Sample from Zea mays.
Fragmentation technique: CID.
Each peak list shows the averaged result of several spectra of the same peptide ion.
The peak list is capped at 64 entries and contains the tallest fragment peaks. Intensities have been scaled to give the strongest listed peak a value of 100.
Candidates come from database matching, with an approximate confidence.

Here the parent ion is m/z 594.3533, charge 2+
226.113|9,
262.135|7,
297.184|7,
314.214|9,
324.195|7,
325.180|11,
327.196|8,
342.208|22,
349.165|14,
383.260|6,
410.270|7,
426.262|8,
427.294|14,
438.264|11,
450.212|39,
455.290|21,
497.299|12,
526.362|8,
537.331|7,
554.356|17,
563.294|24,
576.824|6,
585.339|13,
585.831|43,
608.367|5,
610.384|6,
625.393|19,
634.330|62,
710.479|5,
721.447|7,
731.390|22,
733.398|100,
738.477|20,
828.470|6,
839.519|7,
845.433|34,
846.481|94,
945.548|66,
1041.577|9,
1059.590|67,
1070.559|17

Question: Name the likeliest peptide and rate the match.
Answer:
1. KNVIVAITSDK [0.99]

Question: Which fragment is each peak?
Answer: 733.398 (y7), 846.481 (y8), 1059.590 (y10), 945.548 (y9), 634.330 (y6), 585.831 (parent-17^2), 450.212 (y4), 563.294 (y5), 342.208 (b3), 455.290 (b4), 738.477 (b7), 625.393 (b6), 554.356 (b5), 349.165 (y3), 427.294 (a4), 585.339 (parent-18^2), 325.180 (b3-17), 438.264 (b4-17), 1041.577 (b10), 314.214 (a3), 226.113 (b2-17), 426.262 (int. NVIV), 526.362 (a5), 327.196 (int. NVI), 839.519 (b8), 537.331 (b5-17), 262.135 (y2), 324.195 (b3-18), 721.447 (b7-17), 828.470 (y8-18), 383.260 (int. VIVA), 608.367 (b6-17), 710.479 (a7)

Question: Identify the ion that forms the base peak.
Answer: The identity of the m/z 733.398 peak is y7: the last 7 residues (VAITSDK), charge 1+.

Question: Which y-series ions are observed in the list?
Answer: y2, y3, y4, y5, y6, y7, y8, y9 and y10.